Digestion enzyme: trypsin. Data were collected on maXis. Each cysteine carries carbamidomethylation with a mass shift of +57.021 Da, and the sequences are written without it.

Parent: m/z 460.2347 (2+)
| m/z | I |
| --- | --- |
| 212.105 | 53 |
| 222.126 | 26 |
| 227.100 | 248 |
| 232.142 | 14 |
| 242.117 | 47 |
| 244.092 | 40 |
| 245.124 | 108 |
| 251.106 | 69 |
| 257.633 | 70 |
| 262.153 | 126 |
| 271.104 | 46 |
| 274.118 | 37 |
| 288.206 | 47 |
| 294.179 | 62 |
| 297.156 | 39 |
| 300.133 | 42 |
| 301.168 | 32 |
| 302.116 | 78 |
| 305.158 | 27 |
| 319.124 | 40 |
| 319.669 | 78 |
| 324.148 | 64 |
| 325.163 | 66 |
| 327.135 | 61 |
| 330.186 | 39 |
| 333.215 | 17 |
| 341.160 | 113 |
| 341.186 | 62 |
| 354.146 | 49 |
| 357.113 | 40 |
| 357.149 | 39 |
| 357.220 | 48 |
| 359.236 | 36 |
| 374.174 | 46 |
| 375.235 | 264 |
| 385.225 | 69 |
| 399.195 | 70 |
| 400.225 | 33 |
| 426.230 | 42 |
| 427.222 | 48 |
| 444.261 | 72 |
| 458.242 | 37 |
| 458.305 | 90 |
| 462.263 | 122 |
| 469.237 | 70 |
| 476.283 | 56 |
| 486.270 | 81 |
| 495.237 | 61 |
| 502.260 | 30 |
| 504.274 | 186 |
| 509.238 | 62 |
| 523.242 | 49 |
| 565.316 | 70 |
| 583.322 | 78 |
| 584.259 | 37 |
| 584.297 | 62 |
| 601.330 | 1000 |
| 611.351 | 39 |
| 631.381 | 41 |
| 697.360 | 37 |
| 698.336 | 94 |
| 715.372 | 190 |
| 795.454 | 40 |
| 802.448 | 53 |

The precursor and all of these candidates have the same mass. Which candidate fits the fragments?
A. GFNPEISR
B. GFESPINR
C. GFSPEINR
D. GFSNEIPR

GFNPEISR, candidate A.

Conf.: 0.99
Assigned peaks: 601.330 (y5) | 375.235 (y3) | 227.100 (internal PE) | 715.372 (y6) | 504.274 (y4) | 262.153 (y2) | 245.124 (y2-NH3) | 486.270 (y4-H2O) | 302.116 (b3-NH3) | 583.322 (y5-H2O) | 212.105 (internal NP) | 357.220 (y3-H2O) | 697.360 (y6-H2O) | 301.168 (y5 2+)